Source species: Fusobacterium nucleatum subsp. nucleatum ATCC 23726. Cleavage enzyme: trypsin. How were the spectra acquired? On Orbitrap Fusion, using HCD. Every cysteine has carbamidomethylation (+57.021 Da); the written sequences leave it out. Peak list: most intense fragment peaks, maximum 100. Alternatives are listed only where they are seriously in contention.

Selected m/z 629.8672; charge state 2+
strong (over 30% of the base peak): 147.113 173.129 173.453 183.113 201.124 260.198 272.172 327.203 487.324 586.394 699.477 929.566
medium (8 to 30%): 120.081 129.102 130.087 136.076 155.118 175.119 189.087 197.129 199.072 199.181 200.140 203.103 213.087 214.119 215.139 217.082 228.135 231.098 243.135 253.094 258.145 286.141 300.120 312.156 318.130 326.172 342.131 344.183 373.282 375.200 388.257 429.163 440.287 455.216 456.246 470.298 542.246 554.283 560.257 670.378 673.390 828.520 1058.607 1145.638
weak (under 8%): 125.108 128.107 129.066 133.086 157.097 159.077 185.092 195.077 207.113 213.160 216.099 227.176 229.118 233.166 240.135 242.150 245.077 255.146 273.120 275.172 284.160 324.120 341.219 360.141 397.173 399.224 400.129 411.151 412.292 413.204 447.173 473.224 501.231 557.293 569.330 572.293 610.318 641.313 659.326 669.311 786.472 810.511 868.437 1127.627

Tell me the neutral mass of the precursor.
With 1.00728 as the proton mass, (m/z − 1.00728) × 2 = 1257.720 Da.

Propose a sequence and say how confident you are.
LSETELVNILK
Assignment confidence: 0.99

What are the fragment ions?
y1 at 147.113, y2 at 260.198, y3 at 373.282, y4 at 487.324, y5 at 586.394, y6 at 699.477, y7 at 828.520, y8 at 929.566, y9 at 1058.607, y10 at 1145.638, b2 at 201.124, b5 at 560.257, y1-H2O at 129.102, y1-NH3 at 130.087, y4-NH3 at 470.298, y7-H2O at 810.511, y10-H2O at 1127.627, b2-H2O at 183.113, b3-H2O at 312.156, b4-H2O at 413.204, b5-H2O at 542.246, b8-H2O at 868.437, a2 at 173.129, int(SET-H2O) at 300.120, int(SET) at 318.130, int(TEL-H2O) at 326.172, int(LVN) at 327.203, int(NIL) at 341.219, int(ETE-H2O) at 342.131, int(TEL) at 344.183, int(ETE) at 360.141, int(LVNI) at 440.287, int(SETE) at 447.173, int(ELVN) at 456.246, int(ETEL) at 473.224

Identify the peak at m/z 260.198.
The peak at m/z 260.198 comes from y2, that is, the last 2 residues (LK), charge 1+.

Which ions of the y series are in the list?
y1, y2, y3, y4, y5, y6, y7, y8, y9 and y10.

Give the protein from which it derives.
Lipoprotein (HMPREF0397_0384, D5RAZ9), residues 140 to 150.